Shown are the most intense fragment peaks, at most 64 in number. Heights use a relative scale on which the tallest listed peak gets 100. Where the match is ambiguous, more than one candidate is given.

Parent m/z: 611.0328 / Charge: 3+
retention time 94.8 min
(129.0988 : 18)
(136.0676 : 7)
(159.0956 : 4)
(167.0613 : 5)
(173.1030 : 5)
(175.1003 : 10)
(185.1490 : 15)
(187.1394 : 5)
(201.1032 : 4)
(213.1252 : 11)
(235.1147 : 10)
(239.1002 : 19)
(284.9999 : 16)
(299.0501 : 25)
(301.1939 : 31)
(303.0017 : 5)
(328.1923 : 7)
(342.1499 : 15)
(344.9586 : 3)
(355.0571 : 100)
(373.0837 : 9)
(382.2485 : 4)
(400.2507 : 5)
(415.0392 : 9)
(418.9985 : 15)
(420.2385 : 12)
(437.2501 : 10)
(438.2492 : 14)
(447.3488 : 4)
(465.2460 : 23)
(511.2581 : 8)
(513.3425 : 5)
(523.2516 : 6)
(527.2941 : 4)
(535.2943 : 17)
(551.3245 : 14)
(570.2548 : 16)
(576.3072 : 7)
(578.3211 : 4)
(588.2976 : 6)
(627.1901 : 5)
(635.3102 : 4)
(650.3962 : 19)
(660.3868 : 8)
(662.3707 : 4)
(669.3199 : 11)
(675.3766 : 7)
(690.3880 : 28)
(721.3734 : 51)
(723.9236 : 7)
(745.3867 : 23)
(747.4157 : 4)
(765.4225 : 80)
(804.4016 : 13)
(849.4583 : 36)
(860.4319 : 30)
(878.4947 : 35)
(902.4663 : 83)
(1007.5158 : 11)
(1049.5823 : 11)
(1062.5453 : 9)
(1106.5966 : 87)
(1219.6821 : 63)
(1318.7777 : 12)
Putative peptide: VIATKVLGTVKWFNVR, tentative or VLATKVLGTVKWFNVR, tentative
Interpreted peaks, assuming the first: int. ATKV at 400.2507, b5 at 513.3425, y4 at 535.2943, y5 at 721.3734, y12^2 at 723.9236, y6 at 849.4583, y8 at 1049.5823, y9 at 1106.5966, y10 at 1219.6821, y11 at 1318.7777

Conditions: The origin of the sample is Homo sapiens. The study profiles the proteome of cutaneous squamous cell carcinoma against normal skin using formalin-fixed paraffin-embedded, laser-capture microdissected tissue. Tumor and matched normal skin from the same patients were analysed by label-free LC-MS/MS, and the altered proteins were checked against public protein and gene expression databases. Sample details: material: skin tissue, formalin-fixed paraffin-embedded, laser-capture microdissected; clinical group: cutaneous squamous cell carcinoma tumor. Protease: trypsin. These spectra were measured on LTQ Orbitrap.